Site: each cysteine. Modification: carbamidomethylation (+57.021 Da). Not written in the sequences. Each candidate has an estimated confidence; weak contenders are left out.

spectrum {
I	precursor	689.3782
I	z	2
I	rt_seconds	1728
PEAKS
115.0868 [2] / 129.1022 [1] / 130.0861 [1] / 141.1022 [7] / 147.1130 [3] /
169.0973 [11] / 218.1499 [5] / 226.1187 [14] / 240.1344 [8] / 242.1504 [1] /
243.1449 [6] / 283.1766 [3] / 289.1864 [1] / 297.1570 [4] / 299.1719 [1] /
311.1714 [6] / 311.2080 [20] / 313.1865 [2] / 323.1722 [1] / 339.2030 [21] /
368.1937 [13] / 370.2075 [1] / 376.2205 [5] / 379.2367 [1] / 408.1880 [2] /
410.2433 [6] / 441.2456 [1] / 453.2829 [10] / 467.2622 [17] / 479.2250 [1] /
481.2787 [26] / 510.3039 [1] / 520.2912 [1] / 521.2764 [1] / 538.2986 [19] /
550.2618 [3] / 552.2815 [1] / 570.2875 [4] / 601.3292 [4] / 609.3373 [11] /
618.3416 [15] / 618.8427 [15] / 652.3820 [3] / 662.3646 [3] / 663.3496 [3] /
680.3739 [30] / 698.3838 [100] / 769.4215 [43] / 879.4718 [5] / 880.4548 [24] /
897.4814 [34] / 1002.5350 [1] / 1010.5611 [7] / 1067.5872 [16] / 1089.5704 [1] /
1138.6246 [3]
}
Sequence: AAPAGIQAPPQSAAK, probability 99%
Error: +0.5 ppm; Explained intensity: 92%; Cleavages seen: 12 of 14; Organism: Homo sapiens; Observed mass: 1376.742 Da; Residues the ladder does not order: P10-Q11
Peak assignments:
y7: 698.3838
y8: 769.4215
y9: 897.4814
b8: 680.3739
b6: 481.2787
y9-NH3: 880.4548
int. PAGI: 339.2030
int. PAGIQA: 538.2986
int. PAGIQ: 467.2622
y11: 1067.5872
y13^2+ isotope: 618.8427
y13^2+: 618.3416
int. PQ: 226.1187
b5: 368.1937
int. AP: 169.0973
b7: 609.3373
a6: 453.2829
b3: 240.1344
y10: 1010.5611
int. AP-CO: 141.1022
b4: 311.1714
int. IQAP: 410.2433
y2: 218.1499
y9-H2O: 879.4718
y4: 376.2205
y6: 601.3292
int. QAP: 297.1570
y12: 1138.6246
b8-H2O: 662.3646
y1: 147.1130
a8: 652.3820
a4: 283.1766
b8-NH3: 663.3496
a2: 115.0868
int. IQA: 313.1865
int. PPQ: 323.1722
int. GIQ: 299.1719
int. AGIQ: 370.2075
y3: 289.1864
b12: 1089.5704
int. PPQSAA: 552.2815
y1-H2O: 129.1022
y1-NH3: 130.0861
b11: 1002.5350
int. IQ: 242.1504

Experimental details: Sample from Homo sapiens. Precursor fragmentation: HCD.